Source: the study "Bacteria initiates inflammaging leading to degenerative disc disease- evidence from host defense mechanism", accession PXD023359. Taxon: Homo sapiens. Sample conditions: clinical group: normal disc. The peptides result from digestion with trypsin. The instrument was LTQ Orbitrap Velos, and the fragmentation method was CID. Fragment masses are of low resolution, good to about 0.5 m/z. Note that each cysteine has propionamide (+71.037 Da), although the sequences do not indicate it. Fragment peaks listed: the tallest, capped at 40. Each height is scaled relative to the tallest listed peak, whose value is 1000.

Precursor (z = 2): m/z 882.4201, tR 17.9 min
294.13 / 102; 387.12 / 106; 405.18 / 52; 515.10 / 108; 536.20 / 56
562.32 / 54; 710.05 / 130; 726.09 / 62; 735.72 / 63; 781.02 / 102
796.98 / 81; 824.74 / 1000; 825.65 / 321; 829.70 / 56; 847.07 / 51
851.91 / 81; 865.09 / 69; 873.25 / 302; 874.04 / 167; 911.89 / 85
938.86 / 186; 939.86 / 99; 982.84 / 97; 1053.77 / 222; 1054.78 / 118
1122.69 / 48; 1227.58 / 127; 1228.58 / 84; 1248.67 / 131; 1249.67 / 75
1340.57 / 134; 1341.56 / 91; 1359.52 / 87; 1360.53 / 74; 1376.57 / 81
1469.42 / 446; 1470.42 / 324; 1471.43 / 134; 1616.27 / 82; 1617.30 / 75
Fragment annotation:
| m/z | ion |
|---|---|
| 294.13 | y2 +FK |
| 536.20 | y4 +LE |
| 710.05 | y5 +C |
| 824.74 | y14 2+ |
| 387.12 | b3 +DRD |
| 515.10 | b4 +Q |
| 726.09 | b6 +PN |
| 735.72 | b13 2+ |
| 405.18 | y3-H2O |
| 1359.52 | y12-H2O |
| 873.25 | parent-H2O 2+ |
Top candidate: DRDQPNVSAACLEFK (very strong)
Modifications: only the fixed ones
Chemical formula: C74H118N22O26S
Theoretical neutral mass: 1762.8308 Da
Backbone bonds with an ion: 7 of 14
Organism: Homo sapiens
Residues the ladder does not order: R2-D3, P5-N6, V7-A10, L12-E13, F14-K15